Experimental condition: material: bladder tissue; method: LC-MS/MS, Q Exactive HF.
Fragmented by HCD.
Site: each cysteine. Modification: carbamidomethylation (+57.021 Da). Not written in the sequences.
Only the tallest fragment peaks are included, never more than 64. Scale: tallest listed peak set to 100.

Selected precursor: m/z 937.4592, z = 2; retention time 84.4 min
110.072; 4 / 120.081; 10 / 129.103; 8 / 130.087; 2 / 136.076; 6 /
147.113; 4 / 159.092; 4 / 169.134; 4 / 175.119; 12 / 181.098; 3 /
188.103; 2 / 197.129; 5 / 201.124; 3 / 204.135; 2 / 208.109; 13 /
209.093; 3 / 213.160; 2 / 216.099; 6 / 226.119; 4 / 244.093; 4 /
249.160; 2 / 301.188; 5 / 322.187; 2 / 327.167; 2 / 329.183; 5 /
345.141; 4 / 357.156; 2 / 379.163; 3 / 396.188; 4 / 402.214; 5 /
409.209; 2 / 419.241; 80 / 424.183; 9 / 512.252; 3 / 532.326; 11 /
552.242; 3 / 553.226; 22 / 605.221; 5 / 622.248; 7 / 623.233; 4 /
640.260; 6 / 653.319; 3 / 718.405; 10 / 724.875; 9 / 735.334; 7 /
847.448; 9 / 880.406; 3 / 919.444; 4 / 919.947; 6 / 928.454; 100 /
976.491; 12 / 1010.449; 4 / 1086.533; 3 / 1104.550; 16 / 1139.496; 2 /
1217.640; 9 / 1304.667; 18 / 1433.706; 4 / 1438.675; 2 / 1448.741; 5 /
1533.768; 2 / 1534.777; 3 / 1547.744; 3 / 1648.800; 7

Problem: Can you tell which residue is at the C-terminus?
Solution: R, that is, arginine.

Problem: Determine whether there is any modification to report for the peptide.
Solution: No, none to report.

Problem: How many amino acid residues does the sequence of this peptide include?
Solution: A total of 15 residues.

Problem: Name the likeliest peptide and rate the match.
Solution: QPTNESLQEEWIPFR
Conf.: very strong
Competing matches: none

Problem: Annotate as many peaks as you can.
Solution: 120.081 [immonium F] | 159.092 [immonium W] | 175.119 [y1] | 188.103 [int TN-CO] | 201.124 [int SL] | 208.109 [b2-H2O] | 209.093 [b2-NH3] | 216.099 [int TN] | 226.119 [b2] | 244.093 [int NE] | 322.187 [y2] | 327.167 [b3] | 329.183 [int SLQ] | 345.141 [int TNE] | 402.214 [y3-NH3] | 419.241 [y3] | 424.183 [b4-NH3] | 532.326 [y4] | 552.242 [b5-H2O] | 553.226 [b5-NH3] | 640.260 [b6-NH3] | 718.405 [y5] | 847.448 [y6] | 928.454 [precursor-H2O++] | 976.491 [y7] | 1010.449 [b9-NH3] | 1086.533 [y8-H2O] | 1104.550 [y8] | 1139.496 [b10-NH3] | 1217.640 [y9] | 1304.667 [y10] | 1433.706 [y11] | 1547.744 [y12] | 1648.800 [y13]

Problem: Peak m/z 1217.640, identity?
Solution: Peak m/z 1217.640 -> y9: the last 9 residues (LQEEWIPFR), charge 1+.